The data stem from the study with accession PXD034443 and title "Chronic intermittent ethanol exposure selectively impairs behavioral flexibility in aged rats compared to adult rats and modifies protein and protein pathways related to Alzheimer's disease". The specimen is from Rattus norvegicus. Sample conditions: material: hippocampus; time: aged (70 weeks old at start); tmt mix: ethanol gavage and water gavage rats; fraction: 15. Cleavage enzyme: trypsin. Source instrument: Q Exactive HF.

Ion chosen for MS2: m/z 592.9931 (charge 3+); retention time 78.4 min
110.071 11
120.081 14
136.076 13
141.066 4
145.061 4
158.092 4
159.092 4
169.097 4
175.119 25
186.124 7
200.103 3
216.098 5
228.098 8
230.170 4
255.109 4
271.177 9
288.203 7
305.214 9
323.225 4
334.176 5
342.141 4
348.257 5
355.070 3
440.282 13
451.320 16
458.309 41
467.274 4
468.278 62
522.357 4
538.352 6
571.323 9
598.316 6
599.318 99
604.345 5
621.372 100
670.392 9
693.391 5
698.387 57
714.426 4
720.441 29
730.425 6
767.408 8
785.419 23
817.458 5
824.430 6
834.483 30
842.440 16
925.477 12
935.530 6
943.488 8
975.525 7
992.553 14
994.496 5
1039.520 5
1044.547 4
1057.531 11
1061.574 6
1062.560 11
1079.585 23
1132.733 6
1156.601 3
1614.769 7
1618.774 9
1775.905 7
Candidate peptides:
1. [TMTpro]-YMVSGTNVYGILR - very strong
Formula: C74[13C]7H130N18[15N]2O22S
Calculated monoisotopic mass: 1775.9565 Da
Precursor error: +0.6 ppm
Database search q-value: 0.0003
Protein's organism: Rattus norvegicus
Neutral mass: 1775.957 Da
Residues whose order the peaks leave open: G10-I11
Matched peaks: 136.076 -> immonium Y, 145.061 -> SG internal, 158.092 -> y1-NH3, 175.119 -> y1, 216.098 -> TN internal, 271.177 -> y2-NH3, 288.203 -> y2, 305.214 -> tag ion, 334.176 -> YGI internal, 440.282 -> a1, 458.309 -> y4, 468.278 -> b1, 571.323 -> a2, 599.318 -> b2, 604.345 -> y5-NH3, 621.372 -> y5, 670.392 -> a3, 698.387 -> b3, 720.441 -> y6, 767.408 -> b4-H2O, 785.419 -> b4, 817.458 -> y7-NH3, 824.430 -> b5-H2O, 834.483 -> y7, 842.440 -> b5, 925.477 -> b6-H2O, 935.530 -> y8, 943.488 -> b6, 975.525 -> y9-NH3, 992.553 -> y9, 1039.520 -> b7-H2O, 1057.531 -> b7, 1061.574 -> y10-H2O, 1062.560 -> y10-NH3, 1079.585 -> y10, 1156.601 -> b8